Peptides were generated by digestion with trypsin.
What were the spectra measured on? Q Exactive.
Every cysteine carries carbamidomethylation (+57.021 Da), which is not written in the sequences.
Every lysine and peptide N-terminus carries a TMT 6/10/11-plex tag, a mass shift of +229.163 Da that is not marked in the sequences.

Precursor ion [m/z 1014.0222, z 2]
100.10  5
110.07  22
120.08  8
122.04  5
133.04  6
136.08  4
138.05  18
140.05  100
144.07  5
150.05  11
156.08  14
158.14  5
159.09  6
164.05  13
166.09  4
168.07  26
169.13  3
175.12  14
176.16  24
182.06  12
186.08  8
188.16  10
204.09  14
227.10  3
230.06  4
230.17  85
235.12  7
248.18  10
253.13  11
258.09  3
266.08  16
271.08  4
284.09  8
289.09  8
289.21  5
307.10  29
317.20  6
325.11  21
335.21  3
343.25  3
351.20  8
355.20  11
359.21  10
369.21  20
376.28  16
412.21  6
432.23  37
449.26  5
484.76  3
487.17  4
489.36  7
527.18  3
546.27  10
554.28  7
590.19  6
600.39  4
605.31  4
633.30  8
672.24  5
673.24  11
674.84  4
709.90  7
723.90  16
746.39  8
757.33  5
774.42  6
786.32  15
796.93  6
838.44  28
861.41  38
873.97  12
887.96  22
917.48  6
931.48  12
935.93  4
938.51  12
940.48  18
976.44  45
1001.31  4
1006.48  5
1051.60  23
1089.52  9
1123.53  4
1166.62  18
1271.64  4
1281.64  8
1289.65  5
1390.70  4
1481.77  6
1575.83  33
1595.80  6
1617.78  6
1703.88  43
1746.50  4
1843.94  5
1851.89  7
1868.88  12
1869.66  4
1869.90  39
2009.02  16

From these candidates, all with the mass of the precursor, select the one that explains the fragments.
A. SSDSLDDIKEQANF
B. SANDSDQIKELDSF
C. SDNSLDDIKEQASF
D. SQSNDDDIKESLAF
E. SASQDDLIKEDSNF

Result: C, SDNSLDDIKEQASF.

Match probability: 0.99
Peak labels: Imm-F = 120.08, y1 = 166.09, tag ion = 230.17, a1 = 289.21, b1 = 317.20, b2 = 432.23, b3 = 546.27, internal IKE = 600.39, a4 = 605.31, b4 = 633.30, b9^2 = 723.90, b5 = 746.39, b6 = 861.41, b12^2 = 887.96, b13^2 = 931.48, y6 = 938.51, b7 = 976.44, y7 = 1051.60, b8 = 1089.52, y8 = 1166.62, y9 = 1281.64, y11 = 1481.77, b10 = 1575.83, y12 = 1595.80, b11 = 1703.88, b13-18 = 1843.94